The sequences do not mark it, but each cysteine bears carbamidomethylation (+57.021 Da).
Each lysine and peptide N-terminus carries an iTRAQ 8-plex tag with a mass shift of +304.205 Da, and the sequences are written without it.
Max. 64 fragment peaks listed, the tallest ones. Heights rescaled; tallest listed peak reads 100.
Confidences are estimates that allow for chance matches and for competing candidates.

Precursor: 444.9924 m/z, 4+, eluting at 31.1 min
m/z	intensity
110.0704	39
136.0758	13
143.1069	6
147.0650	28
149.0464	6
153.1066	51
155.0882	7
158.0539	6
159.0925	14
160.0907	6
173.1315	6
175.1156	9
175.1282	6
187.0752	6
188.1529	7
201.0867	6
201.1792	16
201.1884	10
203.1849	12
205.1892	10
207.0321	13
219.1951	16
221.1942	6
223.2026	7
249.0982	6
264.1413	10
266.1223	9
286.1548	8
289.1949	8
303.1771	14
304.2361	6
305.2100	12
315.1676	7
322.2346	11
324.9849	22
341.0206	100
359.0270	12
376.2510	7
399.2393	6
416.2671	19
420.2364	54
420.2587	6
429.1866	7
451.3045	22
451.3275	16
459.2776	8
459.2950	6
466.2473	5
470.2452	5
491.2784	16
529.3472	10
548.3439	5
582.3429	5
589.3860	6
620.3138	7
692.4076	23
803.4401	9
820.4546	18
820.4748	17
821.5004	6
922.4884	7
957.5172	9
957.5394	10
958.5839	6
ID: DAESIHQYLLQR - almost certain
Modifications: only the fixed ones | Mass error: -3.8 ppm | Explained intensity: 33% | Backbone bonds with an ion: 10 of 11 | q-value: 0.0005 | Protein: Aminopeptidase (NPEPPS, A0ABI7XWW4) | Species: Felis catus | Residues whose order the peaks leave open: S4-I5
Assigned peaks: Imm-H at 110.07; Imm-Y at 136.08; y1 at 175.12; y2-NH3 at 286.15; y2 at 303.18; tag ion at 305.21; y3-NH3 at 399.24; y3 at 416.27; b1 at 420.24; internal HQY at 429.19; b6-H2O^2 at 470.25; b2 at 491.28; y4 at 529.35; b3 at 620.31; y5 at 692.41; y6-NH3 at 803.44; y6 at 820.47; y7 at 957.52

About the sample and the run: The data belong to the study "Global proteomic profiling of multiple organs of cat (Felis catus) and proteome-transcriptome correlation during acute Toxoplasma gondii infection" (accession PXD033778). The sample derives from Felis catus. Sample details: time: 7 days post-infection. The proteins underwent trypsin digestion. Acquired on TripleTOF 5600.